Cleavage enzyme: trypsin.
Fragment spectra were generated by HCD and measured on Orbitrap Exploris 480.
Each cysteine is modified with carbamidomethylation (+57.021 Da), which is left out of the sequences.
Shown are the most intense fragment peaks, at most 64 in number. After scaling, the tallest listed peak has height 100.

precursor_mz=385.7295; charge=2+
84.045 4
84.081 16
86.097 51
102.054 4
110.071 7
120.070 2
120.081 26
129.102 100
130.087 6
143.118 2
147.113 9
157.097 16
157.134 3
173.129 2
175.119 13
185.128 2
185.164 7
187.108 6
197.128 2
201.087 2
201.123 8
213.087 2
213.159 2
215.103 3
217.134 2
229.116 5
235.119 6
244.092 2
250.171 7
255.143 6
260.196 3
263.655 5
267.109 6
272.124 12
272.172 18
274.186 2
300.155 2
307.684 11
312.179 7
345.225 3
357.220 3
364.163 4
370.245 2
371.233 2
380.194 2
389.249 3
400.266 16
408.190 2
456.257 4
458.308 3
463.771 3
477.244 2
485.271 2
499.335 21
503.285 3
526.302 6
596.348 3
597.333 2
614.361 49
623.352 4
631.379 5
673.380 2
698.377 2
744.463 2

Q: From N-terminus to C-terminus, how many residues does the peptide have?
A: Residues: 7.

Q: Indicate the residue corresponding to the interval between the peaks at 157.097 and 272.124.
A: Measured gap 115.027 versus residue mass 115.027: a match to aspartate (D).

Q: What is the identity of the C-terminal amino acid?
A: Arginine (R)

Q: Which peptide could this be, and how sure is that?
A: GVDVKPR (confident, 99%)

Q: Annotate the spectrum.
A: 129.102 -> a2; 614.361 -> y5; 499.335 -> y4; 272.172 -> y2; 157.097 -> b2; 84.081 -> K-NH3 immonium; 400.266 -> y3; 175.119 -> y1; 272.124 -> b3; 307.684 -> y5(2+); 250.171 -> y4(2+); 187.108 -> VD-CO internal; 255.143 -> y2-NH3; 357.220 -> y6(2+); 215.103 -> VD internal; 597.333 -> y5-NH3

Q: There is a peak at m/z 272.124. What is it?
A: Ion: b3. m/z: 272.124. Corresponds to the first 3 residues (GVD), charge 1+.

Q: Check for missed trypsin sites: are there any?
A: Count: 0.

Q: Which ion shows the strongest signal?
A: m/z 129.102 is due to a2, that is, the first 2 residues (GV), charge 1+, minus CO.

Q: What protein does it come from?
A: Electron transfer flavoprotein subunit beta (etfB, Q1LQF3), residues 226 to 232.